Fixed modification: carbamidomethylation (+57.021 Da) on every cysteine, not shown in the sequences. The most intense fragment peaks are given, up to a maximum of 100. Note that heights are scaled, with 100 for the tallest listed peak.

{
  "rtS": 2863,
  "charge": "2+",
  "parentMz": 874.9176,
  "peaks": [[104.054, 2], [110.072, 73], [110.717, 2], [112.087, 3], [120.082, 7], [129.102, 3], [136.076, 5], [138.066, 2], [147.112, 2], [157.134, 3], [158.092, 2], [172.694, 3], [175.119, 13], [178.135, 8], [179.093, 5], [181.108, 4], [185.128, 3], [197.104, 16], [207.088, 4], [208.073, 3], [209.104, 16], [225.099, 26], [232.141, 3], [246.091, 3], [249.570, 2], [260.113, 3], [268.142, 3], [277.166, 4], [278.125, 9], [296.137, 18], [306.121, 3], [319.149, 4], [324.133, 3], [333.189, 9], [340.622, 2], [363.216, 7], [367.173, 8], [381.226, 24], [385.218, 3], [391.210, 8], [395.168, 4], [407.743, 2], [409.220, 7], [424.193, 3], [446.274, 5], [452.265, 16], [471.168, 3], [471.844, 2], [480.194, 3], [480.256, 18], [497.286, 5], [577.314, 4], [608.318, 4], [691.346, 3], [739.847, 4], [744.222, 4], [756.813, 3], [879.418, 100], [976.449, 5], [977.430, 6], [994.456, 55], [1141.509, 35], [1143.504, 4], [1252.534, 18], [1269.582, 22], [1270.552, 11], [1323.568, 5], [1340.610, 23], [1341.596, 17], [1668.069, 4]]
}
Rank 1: IASHAQFN(deam)GMNMLTGR
Probability correct: 99%
Modified residues: deamidation on N8; Formula: C73H117N23O23S2; Calculated monoisotopic mass: 1747.8134 Da; Precursor mass error: +4.1 ppm; Intensity explained: 82%; Bond coverage: 12 of 15; Neutral mass: 1747.821 Da; Stretches of unproven order: I1-A2, S3-H4, G9-M10
Ion assignments: 175.119 (y_1 +R), 232.141 (y_2 +G), 333.189 (y_3 +T), 446.274 (y_4 +L), 577.314 (y_5 +M), 691.346 (y_6 +N), 879.418 (y_8 +GM), 994.456 (y_9 +N(deam)), 1141.509 (y_10 +F), 1269.582 (y_11 +Q), 1340.610 (y_12 +A), 185.128 (b_2 +IA), 409.220 (b_4 +SH), 480.256 (b_5 +A), 608.318 (b_6 +Q), 158.092 (y_1-NH3), 976.449 (y_9-H2O), 977.430 (y_9-NH3), 1252.534 (y_11-NH3), 1323.568 (y_12-NH3), 391.210 (b_4-H2O), 157.134 (a_2), 381.226 (a_4), 452.265 (a_5), 181.108 (internal HA-CO), 197.104 (internal SH-CO), 207.088 (internal SH-H2O), 209.104 (internal HA), 225.099 (internal SH), 246.091 (internal MN), 278.125 (internal ASH-H2O), 296.137 (internal ASH), 367.173 (internal ASHA), 424.193 (internal SHAQ), 104.054 (imm M), 110.072 (imm H), 112.087 (imm R-NH3), 120.082 (imm F)

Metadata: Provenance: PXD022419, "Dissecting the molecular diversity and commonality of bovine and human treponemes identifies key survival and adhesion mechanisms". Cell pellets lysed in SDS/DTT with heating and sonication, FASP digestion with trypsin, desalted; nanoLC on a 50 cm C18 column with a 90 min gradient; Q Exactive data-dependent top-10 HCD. The sample: material: cell pellet. The proteins underwent trypsin digestion. Spectra from Q Exactive.